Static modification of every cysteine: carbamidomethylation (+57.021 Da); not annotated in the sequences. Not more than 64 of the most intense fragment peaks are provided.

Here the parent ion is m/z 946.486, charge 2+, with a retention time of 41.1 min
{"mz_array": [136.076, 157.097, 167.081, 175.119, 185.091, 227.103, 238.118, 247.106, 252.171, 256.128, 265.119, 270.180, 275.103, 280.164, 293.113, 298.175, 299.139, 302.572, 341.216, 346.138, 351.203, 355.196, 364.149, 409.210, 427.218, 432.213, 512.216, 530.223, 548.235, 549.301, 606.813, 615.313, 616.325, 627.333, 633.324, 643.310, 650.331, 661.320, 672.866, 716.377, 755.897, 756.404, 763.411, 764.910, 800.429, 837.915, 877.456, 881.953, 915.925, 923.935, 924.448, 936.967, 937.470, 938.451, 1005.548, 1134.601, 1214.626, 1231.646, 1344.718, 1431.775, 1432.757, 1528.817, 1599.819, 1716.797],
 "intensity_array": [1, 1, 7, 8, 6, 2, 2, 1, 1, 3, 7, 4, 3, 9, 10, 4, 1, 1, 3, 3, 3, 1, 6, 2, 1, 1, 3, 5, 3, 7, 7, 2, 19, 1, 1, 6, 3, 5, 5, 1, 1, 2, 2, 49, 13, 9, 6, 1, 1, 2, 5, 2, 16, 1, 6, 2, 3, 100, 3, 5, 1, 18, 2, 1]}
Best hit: EYAPSIPEKNITCLTR - 0.99
PTMs: only the fixed ones
Molecular formula: C82H134N22O27S
Monoisotopic mass: 1890.9509 Da
Bond coverage: 12 of 15
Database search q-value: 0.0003
Order taken from the database: T12-T15
Labelled peaks: 136.076 (imm. Y); 157.097 (int. PS-CO); 167.081 (int. PS-H2O); 175.119 (y1+); 185.091 (int. PS); 227.103 (int. PE); 238.118 (int. APS-H2O); 256.128 (int. APS); 265.119 (a2+); 275.103 (b2-H2O+); 280.164 (int. PSI-H2O); 293.113 (b2+); 298.175 (int. PSI); 346.138 (b3-H2O+); 355.196 (int. PEK); 364.149 (b3+); 427.218 (int. SIPE); 530.223 (b5-H2O+); 548.235 (b5+); 616.325 (y10++); 633.324 (a6+); 643.310 (b6-H2O+); 650.331 (y5+); 661.320 (b6+); 672.866 (y11++); 716.377 (y12++); 755.897 (y13-H2O++); 756.404 (y13-NH3++); 763.411 (y6+); 764.910 (y13++); 800.429 (y14++); 877.456 (y7+); 881.953 (y15++); 937.470 (precursor-H2O++); 1005.548 (y8+); 1134.601 (y9+); 1214.626 (y10-NH3+); 1231.646 (y10+); 1344.718 (y11+); 1431.775 (y12+); 1528.817 (y13+)

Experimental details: Enzyme: trypsin. Analysis was carried out on Q Exactive HF.